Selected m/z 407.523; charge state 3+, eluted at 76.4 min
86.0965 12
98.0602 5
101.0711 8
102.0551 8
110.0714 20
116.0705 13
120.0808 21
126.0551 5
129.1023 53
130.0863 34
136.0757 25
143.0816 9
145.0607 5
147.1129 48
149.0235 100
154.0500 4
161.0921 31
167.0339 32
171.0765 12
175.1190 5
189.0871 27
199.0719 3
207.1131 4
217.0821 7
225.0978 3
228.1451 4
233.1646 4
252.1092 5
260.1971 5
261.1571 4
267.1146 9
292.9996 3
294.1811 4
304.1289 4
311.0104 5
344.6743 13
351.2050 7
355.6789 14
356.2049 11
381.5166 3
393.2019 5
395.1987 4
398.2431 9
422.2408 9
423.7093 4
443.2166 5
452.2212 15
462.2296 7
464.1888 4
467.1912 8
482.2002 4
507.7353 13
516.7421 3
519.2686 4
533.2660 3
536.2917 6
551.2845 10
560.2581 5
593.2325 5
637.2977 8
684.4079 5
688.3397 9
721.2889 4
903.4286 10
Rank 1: TSEGGTHEAGFK 0.99
Mods: none | Intensity explained: 50% | Bond coverage: 11 of 11 | Source protein: DNA gyrase subunit B (gyrB, P55992) | Protein positions: 275-286
Fragment ions:
102.0551 → immonium E
110.0714 → immonium H
120.0808 → immonium F
129.1023 → y(1)-H2O
130.0863 → y(1)-NH3
147.1129 → y(1)
161.0921 → a(2)
171.0765 → b(2)-H2O
189.0871 → b(2)
199.0719 → internal SE-H2O
217.0821 → internal SE
294.1811 → y(2)
344.6743 → y(6)++
351.2050 → y(3)
395.1987 → y(7)++
422.2408 → y(4)
423.7093 → y(8)++
443.2166 → y(9)-H2O++
452.2212 → y(9)++
507.7353 → y(10)-H2O++
516.7421 → y(10)++
551.2845 → y(5)
560.2581 → y(11)++
688.3397 → y(6)
903.4286 → y(9)

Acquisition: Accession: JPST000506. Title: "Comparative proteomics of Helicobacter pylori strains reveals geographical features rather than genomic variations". The digest was prepared with trypsin.